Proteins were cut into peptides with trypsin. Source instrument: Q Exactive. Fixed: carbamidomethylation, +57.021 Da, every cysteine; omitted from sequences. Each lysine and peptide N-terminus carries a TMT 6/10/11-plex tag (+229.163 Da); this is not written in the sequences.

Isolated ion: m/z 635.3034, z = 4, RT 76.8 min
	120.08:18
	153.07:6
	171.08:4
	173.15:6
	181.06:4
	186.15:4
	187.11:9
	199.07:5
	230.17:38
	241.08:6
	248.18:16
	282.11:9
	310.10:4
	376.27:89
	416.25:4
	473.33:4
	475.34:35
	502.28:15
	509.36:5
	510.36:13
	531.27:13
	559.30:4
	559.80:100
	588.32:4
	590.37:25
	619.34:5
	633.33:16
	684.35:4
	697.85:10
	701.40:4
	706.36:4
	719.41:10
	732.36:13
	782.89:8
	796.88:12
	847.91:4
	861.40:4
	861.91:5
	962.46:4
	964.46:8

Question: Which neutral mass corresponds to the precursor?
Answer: 2537.184 Da, where the mass equals 4 times (m/z − 1.00728).

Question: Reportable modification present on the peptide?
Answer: Reportable modification: yes; phosphorylation on S8.

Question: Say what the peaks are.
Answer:
120.08  F immonium
230.17  intact tag
376.27  y1
416.25  b1
475.34  y2
502.28  b4 2+
531.27  b2
559.80  b5 2+
588.32  int DKD
590.37  y3
633.33  b6 2+
697.85  b7 2+
701.40  y4-H2O
719.41  y4
732.36  b8-H3PO4 2+
796.88  b9-H3PO4 2+
861.40  b10-H3PO4 2+
861.91  b10-H3PO4 2+ iso1

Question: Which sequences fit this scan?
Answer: WDKDDFES[Phospho]EEEDVK
Certainty: confident, 99%

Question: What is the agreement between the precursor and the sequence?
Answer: From the calculated m/z, 635.3028, an error of +1.0 ppm follows.

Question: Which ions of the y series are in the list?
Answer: y1, y2, y3 and y4.

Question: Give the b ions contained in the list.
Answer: b1, b2, b4, b5, b6 and b7.

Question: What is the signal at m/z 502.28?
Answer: m/z 502.28 is identified as b4 2+, representing the first 4 residues (WDKD), charge 2+.